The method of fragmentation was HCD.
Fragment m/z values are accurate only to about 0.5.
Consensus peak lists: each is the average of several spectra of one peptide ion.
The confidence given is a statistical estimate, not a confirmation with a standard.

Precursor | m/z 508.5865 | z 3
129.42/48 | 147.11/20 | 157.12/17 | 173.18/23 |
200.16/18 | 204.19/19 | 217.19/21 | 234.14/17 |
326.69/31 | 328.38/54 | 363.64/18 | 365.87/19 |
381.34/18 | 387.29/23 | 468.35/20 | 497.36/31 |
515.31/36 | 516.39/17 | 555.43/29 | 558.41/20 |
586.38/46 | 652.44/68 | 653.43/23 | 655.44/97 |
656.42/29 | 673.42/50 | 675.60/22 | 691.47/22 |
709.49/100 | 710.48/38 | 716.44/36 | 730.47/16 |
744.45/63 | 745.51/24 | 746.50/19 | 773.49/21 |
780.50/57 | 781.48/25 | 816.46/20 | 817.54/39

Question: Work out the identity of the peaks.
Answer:
y_1 +K: 147.11
y_2 +S: 234.14
y_3 +F: 381.34
y_4 +S: 468.35
y_5 +S: 555.43
y_6 +P: 652.44
y_7 +G: 709.49
y_8 +A: 780.50
b_5: 515.31
b_6 +A: 586.38
b_7 +S: 673.42
b_8 +A: 744.45
y_2-NH3: 217.19
y_7-H2O: 691.47
y_15-H2O++: 675.60
b_5-H2O: 497.36
b_7-H2O: 655.44
a_6: 558.41
b_5 M+1: 516.39
y_6 M+1: 653.43
y_7 M+1: 710.48
b_8 M+1: 745.51
y_8 M+1: 781.48

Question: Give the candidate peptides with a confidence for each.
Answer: RSPSSASAAGPSSFSK
Confidence in the match: 0.99
Alternative assignments: n/a

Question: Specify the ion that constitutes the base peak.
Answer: Peak at m/z 709.49, assigned y_7: the last 7 residues (GPSSFSK), charge 1+.

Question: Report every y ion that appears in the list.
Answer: y1, y2, y3, y4, y5, y6, y7 and y8.